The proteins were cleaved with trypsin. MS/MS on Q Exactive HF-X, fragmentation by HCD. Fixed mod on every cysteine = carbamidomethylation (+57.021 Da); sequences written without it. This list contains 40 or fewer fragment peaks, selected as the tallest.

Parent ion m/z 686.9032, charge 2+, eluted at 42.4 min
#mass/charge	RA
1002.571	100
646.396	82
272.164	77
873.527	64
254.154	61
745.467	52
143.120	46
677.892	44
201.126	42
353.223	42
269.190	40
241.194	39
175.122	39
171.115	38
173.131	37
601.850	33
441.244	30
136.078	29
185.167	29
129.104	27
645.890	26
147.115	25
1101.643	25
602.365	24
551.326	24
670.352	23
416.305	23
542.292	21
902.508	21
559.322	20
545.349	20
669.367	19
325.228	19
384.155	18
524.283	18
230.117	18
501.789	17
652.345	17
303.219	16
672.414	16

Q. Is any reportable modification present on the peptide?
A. None.

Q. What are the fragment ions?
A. y1 +K = 147.115; y2 +R = 303.219; y3 +L = 416.305; y4 +E = 545.349; y5 +T = 646.396; y6 +V = 745.467; y7 +Q = 873.527; y8 +E = 1002.571; y8(2+) = 501.789; y9 +V = 1101.643; y9(2+) = 551.326; y10(2+) +T = 601.850; b2 +GL = 171.115; b3 +T = 272.164; y1-18 = 129.104; b3-18 = 254.154; b4-18 = 353.223; a2 = 143.120; precursor-18(2+) = 677.892; internal TV-28 = 173.131; internal TV = 201.126

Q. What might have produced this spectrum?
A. GLTVEQVTELRK, probability 99%

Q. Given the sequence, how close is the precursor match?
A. Error +14.3 ppm vs. calculated m/z 686.8934.

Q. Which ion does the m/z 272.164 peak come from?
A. m/z 272.164 = b3; the first 3 residues (GLT), charge 1+.

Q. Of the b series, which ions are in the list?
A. b2 and b3.

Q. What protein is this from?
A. Large ribosomal subunit protein uL10 (rplJ, A0A1D2L463, Brochothrix thermosphacta), residues 34 to 45.